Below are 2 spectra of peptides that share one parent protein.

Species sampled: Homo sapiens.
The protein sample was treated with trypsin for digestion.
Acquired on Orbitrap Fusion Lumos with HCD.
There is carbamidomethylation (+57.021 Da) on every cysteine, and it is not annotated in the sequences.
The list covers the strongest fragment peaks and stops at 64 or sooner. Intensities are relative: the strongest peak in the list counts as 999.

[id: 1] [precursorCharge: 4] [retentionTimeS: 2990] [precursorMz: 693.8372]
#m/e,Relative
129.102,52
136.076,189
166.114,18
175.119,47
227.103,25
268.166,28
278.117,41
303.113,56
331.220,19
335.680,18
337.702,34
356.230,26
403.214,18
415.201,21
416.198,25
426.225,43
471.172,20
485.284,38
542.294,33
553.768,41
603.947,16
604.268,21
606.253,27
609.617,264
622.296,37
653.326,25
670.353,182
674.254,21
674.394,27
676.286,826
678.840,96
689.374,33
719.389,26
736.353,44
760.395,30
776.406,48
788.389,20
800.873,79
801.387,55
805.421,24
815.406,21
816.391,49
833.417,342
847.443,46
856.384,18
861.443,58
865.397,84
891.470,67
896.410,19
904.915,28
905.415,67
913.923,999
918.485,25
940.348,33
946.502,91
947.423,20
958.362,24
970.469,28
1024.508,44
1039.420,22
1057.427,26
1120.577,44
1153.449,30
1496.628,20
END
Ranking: {"KVQADQYIPEEDIHGEMDTIERR": "99%"}
Peak assignments:
mz,ion
136.076,imm(Y)
166.114,y2^2
175.119,y1
227.103,PE internal
331.220,y2
335.680,b6^2
337.702,y5^2
356.230,b3
415.201,y10^3
471.172,PEED internal
542.294,b5
553.768,y9^2
609.617,y15^3
622.296,y10^2
653.326,b6-17
670.353,b6
674.394,y5
678.840,y11^2
736.353,y12^2
800.873,y13^2
805.421,a7
815.406,b7-18
816.391,b7-17
833.417,b7
856.384,y14-18^2
865.397,y14^2
904.915,y15-18^2
905.415,y15-17^2
913.923,y15^2
946.502,b8
970.469,y16^2

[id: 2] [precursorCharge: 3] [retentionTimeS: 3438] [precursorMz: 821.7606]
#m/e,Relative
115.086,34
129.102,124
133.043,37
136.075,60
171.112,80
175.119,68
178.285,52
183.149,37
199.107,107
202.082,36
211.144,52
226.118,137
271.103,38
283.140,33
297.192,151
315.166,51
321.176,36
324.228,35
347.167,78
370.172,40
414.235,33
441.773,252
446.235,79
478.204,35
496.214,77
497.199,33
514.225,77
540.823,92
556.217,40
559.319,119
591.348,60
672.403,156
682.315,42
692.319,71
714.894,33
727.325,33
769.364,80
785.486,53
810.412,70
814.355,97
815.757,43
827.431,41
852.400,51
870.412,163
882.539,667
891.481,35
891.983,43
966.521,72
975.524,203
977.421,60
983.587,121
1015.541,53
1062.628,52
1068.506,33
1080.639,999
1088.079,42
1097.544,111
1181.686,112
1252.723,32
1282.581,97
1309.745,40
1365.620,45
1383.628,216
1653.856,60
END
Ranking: {"GSSGPQPAKPCSGATPTPLLLVGDR": "99%"}
Peak assignments:
mz,ion
133.043,imm(C(cam))
171.112,TP-28 internal
175.119,y1
183.149,PL-28 internal
199.107,TP internal
211.144,PL internal
226.118,PQ internal
271.103,b4-18
283.140,GPQ internal
297.192,PAK internal
324.228,PLL internal
347.167,y3
370.172,SGPQ internal
441.773,y8^2
446.235,y4
496.214,b6-18
497.199,b6-17
514.225,b6
540.823,y10^2
559.319,y5
591.348,y11^2
672.403,y6
682.315,b8
692.319,b15^2
785.486,y7
810.412,b9
815.757,precursor-18^3
827.431,y16^2
882.539,y8
891.481,y17^2
891.983,y17^2+i
966.521,y19-18^2
975.524,y19^2
983.587,y9
1062.628,y10-18
1080.639,y10
1088.079,y21^2
1181.686,y11
1252.723,y12
1282.581,b14
1309.745,y13
1365.620,b15-18
1383.628,b15
1653.856,y16

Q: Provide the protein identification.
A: MICAL-like protein 1 (MICALL1, Q8N3F8).

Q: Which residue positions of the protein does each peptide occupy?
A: GSSGPQPAKPCSGATPTPLLLVGDR (587-611), KVQADQYIPEEDIHGEMDTIERR (672-694).

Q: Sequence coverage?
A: Of 863 residues, they cover 48 (6%).